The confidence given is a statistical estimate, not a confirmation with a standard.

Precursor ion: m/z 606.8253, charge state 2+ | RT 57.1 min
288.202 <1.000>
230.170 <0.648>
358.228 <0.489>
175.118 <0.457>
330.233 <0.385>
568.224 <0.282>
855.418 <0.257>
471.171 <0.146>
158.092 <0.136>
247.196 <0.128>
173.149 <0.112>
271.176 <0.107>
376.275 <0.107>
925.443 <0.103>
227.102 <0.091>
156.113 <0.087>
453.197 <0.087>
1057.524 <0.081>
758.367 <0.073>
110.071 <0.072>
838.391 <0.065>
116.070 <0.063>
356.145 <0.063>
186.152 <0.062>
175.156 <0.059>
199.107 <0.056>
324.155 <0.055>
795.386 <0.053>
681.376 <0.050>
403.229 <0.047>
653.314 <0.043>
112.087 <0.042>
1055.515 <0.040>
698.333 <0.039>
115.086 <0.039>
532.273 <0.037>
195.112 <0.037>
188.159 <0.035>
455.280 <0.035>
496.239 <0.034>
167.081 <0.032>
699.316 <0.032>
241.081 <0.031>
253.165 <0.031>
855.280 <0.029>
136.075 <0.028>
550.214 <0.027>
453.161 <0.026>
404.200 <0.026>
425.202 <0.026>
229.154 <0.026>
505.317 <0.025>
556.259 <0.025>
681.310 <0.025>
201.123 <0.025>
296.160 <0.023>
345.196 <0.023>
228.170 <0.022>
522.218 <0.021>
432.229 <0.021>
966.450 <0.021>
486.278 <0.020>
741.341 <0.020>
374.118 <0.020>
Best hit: (tmt)-QPPEEDLR
Confidence: 99%
PTMs: a TMT 6/10/11-plex tag on the N-terminus
Molecular formula: C49[13C]4H86N13[15N]O18
Precursor error: +0.9 ppm
Bonds covered: 6 of 7
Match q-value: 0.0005
From protein: RNA-binding protein 12B (RBM12B, Q8IXT5)
Protein's organism: Homo sapiens
Order not shown by the fragments: P3-E4
Assigned peaks:
| m/z | ion |
|---|---|
| 175.118 | y1 |
| 288.202 | y2 |
| 403.229 | y3 |
| 532.273 | y4 |
| 758.367 | y6 |
| 855.418 | y7 |
| 358.228 | b1 |
| 455.280 | b2 |
| 681.376 | b4 |
| 925.443 | b6 |
| 158.092 | y1-NH3 |
| 271.176 | y2-NH3 |
| 741.341 | y6-NH3 |
| 838.391 | y7-NH3 |
| 330.233 | a1 |
| 195.112 | PP internal |
| 199.107 | PE-CO internal |
| 227.102 | PE internal |
| 324.155 | PPE internal |
| 356.145 | PEE internal |
| 374.118 | EED internal |
| 453.197 | PPEE internal |
| 471.171 | PEED internal |
| 568.224 | PPEED internal |
| 681.310 | PPEEDL internal |
| 112.087 | imm(R-NH3) |
| 230.170 | tag ion |

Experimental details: Source species: Homo sapiens. The digesting enzyme was trypsin. Data acquired on Q Exactive.